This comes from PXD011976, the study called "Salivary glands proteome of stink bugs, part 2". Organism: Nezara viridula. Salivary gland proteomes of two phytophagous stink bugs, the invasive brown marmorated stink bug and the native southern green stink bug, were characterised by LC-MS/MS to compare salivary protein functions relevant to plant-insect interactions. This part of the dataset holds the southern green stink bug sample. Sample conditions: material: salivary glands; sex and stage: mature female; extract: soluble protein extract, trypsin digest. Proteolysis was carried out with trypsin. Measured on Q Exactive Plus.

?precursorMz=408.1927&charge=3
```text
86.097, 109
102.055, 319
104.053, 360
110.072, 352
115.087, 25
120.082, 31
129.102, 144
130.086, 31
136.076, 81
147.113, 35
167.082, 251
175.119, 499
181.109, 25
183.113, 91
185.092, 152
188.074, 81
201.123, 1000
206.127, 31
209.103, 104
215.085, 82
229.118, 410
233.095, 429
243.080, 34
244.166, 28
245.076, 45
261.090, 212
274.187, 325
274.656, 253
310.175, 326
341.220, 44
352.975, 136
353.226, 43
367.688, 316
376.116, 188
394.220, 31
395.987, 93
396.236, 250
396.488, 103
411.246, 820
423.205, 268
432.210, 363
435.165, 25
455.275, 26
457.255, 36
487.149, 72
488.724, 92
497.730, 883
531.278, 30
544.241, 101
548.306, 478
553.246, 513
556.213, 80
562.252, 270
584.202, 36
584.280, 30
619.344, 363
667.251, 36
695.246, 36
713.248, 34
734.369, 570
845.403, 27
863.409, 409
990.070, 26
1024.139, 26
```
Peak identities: 175.12 is y1 +R, 274.19 is y2 +V, 411.25 is y3 +H, 206.13 is y3++, 548.31 is y4 +H, 274.66 is y4++, 619.34 is y5 +A, 310.18 is y5++, 734.37 is y6 +D, 367.69 is y6++, 863.41 is y7 +E, 432.21 is y7++, 497.73 is y8++ +M, 562.25 is y9++ +E, 229.12 is b2 +VE, 394.22 is y3-NH3, 531.28 is y4-NH3, 845.40 is y7-H2O, 423.21 is y7-H2O++, 488.72 is y8-H2O++, 553.25 is y9-H2O++, 201.12 is a2, 181.11 is int. AH-CO, 209.10 is int. AH, 233.10 is int. EM-CO, 243.08 is int. EM-H2O, 245.08 is int. ED, 261.09 is int. EM, 376.12 is int. MED, 102.06 is imm. E, 104.05 is imm. M, 110.07 is imm. H
Best match: VEMEDAHHVR
Posterior probability: 0.99
Also possible: -
Modified residues: none | Error: +0.2 ppm | Matched intensity: 81% | Cleavages seen: 9 of 9 | Source protein: PPM-type phosphatase domain-containing protein (NEZAVI_LOCUS3716, A0A9P0E340) | Measured neutral mass: 1221.556 Da | Order not fixed by the main ion series: none